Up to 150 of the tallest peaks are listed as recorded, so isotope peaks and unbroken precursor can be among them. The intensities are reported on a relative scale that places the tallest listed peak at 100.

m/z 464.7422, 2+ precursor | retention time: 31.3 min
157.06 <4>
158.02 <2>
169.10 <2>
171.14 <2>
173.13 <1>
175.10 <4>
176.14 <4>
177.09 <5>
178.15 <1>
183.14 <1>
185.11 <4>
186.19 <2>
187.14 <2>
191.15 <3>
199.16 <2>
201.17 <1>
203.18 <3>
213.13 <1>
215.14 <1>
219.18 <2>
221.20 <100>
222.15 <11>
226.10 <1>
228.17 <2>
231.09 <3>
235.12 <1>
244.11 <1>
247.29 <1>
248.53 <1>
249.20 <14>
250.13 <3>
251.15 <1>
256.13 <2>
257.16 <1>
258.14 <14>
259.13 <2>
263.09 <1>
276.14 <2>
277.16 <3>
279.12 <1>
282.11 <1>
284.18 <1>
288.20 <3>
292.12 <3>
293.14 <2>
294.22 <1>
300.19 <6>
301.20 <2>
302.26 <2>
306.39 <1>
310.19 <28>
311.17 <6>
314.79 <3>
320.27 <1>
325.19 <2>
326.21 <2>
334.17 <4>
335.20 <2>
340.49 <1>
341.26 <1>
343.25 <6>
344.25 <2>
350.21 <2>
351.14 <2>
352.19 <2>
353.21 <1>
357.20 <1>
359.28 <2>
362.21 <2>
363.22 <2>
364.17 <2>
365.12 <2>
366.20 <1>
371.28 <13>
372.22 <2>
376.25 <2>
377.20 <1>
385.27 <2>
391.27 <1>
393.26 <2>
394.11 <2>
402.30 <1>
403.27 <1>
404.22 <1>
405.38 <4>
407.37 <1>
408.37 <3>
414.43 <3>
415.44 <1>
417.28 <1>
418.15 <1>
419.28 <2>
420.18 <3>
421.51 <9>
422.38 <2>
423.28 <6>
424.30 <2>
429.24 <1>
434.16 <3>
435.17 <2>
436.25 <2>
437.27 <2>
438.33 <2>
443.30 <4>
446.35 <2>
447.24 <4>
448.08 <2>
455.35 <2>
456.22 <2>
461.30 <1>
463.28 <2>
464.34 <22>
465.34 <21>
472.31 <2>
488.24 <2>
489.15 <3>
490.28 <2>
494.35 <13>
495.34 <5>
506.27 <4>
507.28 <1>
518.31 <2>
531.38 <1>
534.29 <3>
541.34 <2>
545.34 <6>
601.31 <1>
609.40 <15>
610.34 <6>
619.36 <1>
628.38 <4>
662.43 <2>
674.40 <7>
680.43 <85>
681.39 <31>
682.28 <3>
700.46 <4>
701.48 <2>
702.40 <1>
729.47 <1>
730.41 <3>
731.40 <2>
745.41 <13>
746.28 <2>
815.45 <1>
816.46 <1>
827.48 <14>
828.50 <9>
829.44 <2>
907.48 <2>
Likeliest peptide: TFADALYK
How sure: very strong, 99%
Also possible: none
Modified residues: none | Chemical formula: C44H65N9O13 | Monoisotopic mass: 927.4702 Da | Share of listed intensity explained: 47% | Precursor neutral mass: 927.470 Da
Fragment annotation: 221.20 a2, 231.09 b2-H2O, 249.20 b2, 310.19 y2, 423.28 y3, 424.30 y3 isotope, 488.24 b5-H2O, 494.35 y4, 495.34 y4 isotope, 506.27 b5, 507.28 b5 isotope, 609.40 y5, 610.34 y5 isotope, 680.43 y6, 681.39 y6 isotope, 827.48 y7, 828.50 y7 isotope

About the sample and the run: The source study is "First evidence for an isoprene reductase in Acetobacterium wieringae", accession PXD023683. Pooled cell aggregates bead-beaten, 30 kDa filter washed, FASP with DTT/iodoacetamide and trypsin; nanoLC C18 30 min gradient, Orbitrap Fusion Lumos positive ESI data-dependent acquisition, label-free. Sample details: organism: enrichment culture (Acetobacterium wieringae and Comamonas sp.); material: cells; medium: H2/bicarbonate minimal medium; treatment: no isoprene; time: 10 days. The sample was digested using trypsin. Spectra were recorded on Orbitrap Fusion Lumos using HCD fragmentation. Fragment masses are of low resolution, good to about 0.5 m/z.